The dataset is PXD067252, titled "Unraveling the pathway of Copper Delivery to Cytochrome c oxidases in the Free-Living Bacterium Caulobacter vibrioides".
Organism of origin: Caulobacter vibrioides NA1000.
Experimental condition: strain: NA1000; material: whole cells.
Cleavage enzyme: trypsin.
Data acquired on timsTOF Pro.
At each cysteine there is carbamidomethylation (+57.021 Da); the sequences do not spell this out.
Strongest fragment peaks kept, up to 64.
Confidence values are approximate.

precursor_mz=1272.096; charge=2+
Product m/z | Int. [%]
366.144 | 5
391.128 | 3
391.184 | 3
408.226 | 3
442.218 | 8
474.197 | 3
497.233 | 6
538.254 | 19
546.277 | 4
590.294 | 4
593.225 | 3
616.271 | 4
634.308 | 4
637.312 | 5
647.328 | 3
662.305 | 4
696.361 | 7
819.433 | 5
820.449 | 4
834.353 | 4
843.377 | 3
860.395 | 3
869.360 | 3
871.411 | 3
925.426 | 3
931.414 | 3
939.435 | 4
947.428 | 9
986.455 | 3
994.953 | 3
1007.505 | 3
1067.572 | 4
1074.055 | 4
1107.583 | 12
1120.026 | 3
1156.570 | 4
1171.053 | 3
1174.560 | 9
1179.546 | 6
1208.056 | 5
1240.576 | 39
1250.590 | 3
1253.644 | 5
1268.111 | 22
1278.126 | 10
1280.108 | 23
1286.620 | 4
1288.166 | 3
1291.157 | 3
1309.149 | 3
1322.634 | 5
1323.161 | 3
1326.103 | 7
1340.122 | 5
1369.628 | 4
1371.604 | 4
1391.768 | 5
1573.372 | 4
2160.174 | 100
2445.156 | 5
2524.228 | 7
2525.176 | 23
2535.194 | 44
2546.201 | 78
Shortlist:
1. AMGIATCEINLEPSANAYVFDEK (90%)
Mods: only the fixed ones
Elemental formula: C110H171N27O38S2
Calculated mass: 2542.1720 Da
Matched intensity: 17%
Bond coverage: 9 of 22
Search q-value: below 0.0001
Protein's organism: Caulobacter vibrioides
Residues the ladder does not order: A1-M2, G3-E8, N10-L11, P13-N16, A17-Y18, D21-K23
Matched peaks: y_3 = 391.184, y_4 = 538.254, y_5 = 637.312, b_8 = 834.353, y_7 = 871.411, b_9 = 947.428, b_11-H2O = 1156.570, y_21^2 = 1171.053, b_11 = 1174.560, y_11 = 1240.576, y_12 = 1369.628